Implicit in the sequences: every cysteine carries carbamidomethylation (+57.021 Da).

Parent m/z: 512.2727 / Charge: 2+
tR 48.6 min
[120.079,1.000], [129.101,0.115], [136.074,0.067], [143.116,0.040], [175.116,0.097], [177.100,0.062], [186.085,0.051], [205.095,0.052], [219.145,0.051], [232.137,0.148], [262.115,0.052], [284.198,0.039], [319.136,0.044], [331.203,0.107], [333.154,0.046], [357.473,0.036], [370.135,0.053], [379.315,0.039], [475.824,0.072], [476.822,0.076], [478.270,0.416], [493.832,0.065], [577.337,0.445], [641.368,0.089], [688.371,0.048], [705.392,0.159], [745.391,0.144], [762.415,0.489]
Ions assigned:
mz,ion
120.079,Imm-F
175.116,y1
177.100,int GF-CO
186.085,int GQ
205.095,int GF
232.137,y2
262.115,b3
319.136,b4
331.203,y3
333.154,int FGQ
478.270,y4
577.337,y5
688.371,y6-NH3
705.392,y6
745.391,y7-NH3
762.415,y7
Rank 1: GGFGQVFVGR
Estimated confidence: secure, 99%
Other candidates: none close
Mods: none | Calculated monoisotopic mass: 1022.5298 Da | Precursor mass error: +1.1 ppm | Share of listed intensity explained: 82% | Order not fixed by the main ion series: G1-F3

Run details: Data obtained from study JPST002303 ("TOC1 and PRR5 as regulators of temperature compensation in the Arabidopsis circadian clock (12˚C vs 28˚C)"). The sample was obtained from Arabidopsis thaliana. Enzyme: trypsin. Spectra from Orbitrap Exploris 480, fragmentation method HCD.